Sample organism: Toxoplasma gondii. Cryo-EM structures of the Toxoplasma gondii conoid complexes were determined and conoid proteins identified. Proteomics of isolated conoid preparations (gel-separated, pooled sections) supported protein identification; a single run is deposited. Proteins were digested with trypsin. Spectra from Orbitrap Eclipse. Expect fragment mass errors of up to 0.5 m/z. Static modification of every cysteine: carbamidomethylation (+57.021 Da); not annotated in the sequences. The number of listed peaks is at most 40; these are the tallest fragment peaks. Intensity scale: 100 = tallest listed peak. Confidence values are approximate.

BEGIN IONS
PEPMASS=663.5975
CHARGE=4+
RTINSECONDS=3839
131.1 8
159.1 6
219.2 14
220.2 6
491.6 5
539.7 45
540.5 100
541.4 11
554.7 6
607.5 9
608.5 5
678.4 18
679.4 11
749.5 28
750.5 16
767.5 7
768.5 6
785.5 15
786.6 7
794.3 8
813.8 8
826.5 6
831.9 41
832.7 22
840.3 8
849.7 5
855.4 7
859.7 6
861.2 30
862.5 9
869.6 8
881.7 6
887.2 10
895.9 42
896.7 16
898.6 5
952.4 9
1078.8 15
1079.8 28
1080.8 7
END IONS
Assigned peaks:
607.5	y5
678.4	y6
749.5	y7
862.5	y8
813.8	y14^2
861.2	y22^3
159.1	b2
785.5	b7
898.6	b8
895.9	b15^2
952.4	b16^2
131.1	a2
750.5	y7 M+1
786.6	b7 M+1
Proposed peptide: ASNDRLQIQLQHEQQLAANFAQK - 99%
Modified residues: none
Elemental formula: C113H183N37O37
Precursor error: +1.3 ppm
Backbone bonds with an ion: 9 of 22
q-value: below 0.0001
Protein match: Uncharacterized protein (TGME49_258090, S8GBZ2)
Organism: Toxoplasma gondii
Observed mass: 2650.361 Da
Order not shown by the fragments: N3-Q7, L10-Q15, N19-K23